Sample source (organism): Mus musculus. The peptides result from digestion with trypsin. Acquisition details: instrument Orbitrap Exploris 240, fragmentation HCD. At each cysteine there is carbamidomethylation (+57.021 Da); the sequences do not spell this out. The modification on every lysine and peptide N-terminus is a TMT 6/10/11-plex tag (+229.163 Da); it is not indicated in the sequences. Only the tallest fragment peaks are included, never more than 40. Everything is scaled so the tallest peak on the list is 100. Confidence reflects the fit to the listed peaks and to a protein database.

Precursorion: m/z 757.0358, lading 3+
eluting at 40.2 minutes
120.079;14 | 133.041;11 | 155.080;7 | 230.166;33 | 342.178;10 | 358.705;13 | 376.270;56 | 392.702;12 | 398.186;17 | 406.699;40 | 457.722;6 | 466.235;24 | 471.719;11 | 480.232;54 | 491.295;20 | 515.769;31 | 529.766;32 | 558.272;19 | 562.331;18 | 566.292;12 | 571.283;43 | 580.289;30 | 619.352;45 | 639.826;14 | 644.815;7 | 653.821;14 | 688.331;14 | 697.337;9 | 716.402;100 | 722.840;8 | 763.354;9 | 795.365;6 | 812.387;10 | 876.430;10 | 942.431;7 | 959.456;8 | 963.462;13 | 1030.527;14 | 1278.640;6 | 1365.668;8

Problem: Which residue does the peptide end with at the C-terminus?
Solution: Lysine, symbol K.

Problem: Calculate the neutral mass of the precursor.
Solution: The value is 2268.086 Da, the product of (m/z − 1.00728) and 3.

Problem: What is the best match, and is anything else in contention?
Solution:
  RCHEFVTFSCPGADK - 99%

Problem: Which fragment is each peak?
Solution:
- imm. F, 120.079
- imm. C(cam), 133.041
- int. PG, 155.080
- whole tag, 230.166
- b3^2+, 342.178
- y5^2+, 358.705
- y1, 376.270
- b4-NH3^2+, 398.186
- b4^2+, 406.699
- b5-NH3^2+, 471.719
- b5^2+, 480.232
- y2, 491.295
- b6^2+, 529.766
- y3, 562.331
- b7-H2O^2+, 571.283
- b7^2+, 580.289
- y4, 619.352
- b8-H2O^2+, 644.815
- b8^2+, 653.821
- b9-H2O^2+, 688.331
- b9^2+, 697.337
- y5, 716.402
- b4-NH3, 795.365
- b4, 812.387
- y6, 876.430
- b5, 959.456
- y7, 963.462

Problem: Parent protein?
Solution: Protein kinase C alpha type (Prkca, P20444), residues 77 to 91; it is shared, with other genes numbering 1.

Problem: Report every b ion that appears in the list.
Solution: b3, b4, b5, b6, b7, b8 and b9.